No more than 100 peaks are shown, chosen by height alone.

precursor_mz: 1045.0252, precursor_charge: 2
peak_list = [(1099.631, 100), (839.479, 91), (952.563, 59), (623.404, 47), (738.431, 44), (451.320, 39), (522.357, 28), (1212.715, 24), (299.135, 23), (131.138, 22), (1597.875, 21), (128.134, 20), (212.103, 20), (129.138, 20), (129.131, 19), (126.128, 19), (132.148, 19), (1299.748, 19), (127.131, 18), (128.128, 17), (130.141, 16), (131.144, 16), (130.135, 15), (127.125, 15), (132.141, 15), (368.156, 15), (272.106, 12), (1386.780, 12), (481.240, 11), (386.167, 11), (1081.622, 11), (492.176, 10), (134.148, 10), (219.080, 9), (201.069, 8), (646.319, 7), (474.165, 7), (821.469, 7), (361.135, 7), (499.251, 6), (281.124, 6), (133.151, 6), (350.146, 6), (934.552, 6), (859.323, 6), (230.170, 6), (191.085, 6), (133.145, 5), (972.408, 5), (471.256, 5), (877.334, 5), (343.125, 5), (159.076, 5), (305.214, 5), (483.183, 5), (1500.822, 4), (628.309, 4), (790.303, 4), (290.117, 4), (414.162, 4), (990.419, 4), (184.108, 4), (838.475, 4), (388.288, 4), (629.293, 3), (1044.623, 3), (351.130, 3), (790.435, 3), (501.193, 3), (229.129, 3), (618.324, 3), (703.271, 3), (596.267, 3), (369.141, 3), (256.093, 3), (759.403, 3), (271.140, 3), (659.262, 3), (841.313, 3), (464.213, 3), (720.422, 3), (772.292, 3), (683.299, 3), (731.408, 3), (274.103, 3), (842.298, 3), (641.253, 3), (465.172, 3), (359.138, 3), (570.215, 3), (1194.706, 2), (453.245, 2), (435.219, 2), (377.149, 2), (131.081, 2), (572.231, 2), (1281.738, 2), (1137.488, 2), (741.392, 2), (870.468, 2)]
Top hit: MSASDPNSSIFLTDTAK[+304.2071]
Confidence: 0.99
Competing matches: none close
Modified residues: a TMTpro tag on K17
Molecular formula: C83[13C]7H146N20[15N]2O32S
Matched intensity: 88%
Bond coverage: 15 of 16
Protein match: Tryptophan--tRNA ligase, cytoplasmic (Wars1, Q6P7B0)
Residues: 354-370
Observed mass: 2088.036 Da
Stretches of unproven order: M1-S2
Peaks accounted for:
* 451.320 = y1 +K[+304.2071]
* 522.357 = y2 +A
* 623.404 = y3 +T
* 738.431 = y4 +D
* 839.479 = y5 +T
* 952.563 = y6 +L
* 1099.631 = y7 +F
* 1212.715 = y8 +I
* 1299.748 = y9 +S
* 1386.780 = y10 +S
* 1500.822 = y11 +N
* 1597.875 = y12 +P
* 219.080 = b2 +MS
* 290.117 = b3 +A
* 377.149 = b4 +S
* 492.176 = b5 +D
* 703.271 = b7 +PN
* 790.303 = b8 +S
* 877.334 = b9 +S
* 990.419 = b10 +I
* 1137.488 = b11 +F
* 720.422 = y4-H2O
* 821.469 = y5-H2O
* 934.552 = y6-H2O
* 1081.622 = y7-H2O
* 1194.706 = y8-H2O
* 1281.738 = y9-H2O
* 790.435 = y12-H2O++
* 201.069 = b2-H2O
* 272.106 = b3-H2O
* 359.138 = b4-H2O
* 474.165 = b5-H2O
* 772.292 = b8-H2O
* 859.323 = b9-H2O
* 972.408 = b10-H2O
* 191.085 = a2
* 131.081 = SA-CO internal
* 159.076 = SA internal
* 184.108 = PN-CO internal
* 212.103 = PN internal
* 256.093 = ASD-H2O internal
* 274.103 = ASD internal
* 281.124 = PNS-H2O internal
* 299.135 = PNS internal
* 361.135 = SASD internal
* 386.167 = PNSS internal
* 414.162 = SDPN internal
* 499.251 = PNSSI internal
* 646.319 = PNSSIF internal
* 305.214 = intact tag
* 126.128 = tag reporter
* 127.125 = tag reporter
* 127.131 = tag reporter
* 128.128 = tag reporter
* 128.134 = tag reporter
* 129.131 = tag reporter
* 129.138 = tag reporter
* 130.135 = tag reporter
* 130.141 = tag reporter
* 131.138 = tag reporter
* 131.144 = tag reporter
* 132.141 = tag reporter
* 132.148 = tag reporter
* 133.145 = tag reporter
* 133.151 = tag reporter
* 134.148 = tag reporter

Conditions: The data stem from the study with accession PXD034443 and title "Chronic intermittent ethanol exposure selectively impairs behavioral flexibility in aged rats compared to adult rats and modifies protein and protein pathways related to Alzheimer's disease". Organism: Rattus norvegicus. Sample details: material: hippocampus; time: young adult (8 weeks old at start); tmt mix: ethanol gavage and water gavage rats; fraction: 18. The protease used was trypsin. The data come from Q Exactive HF.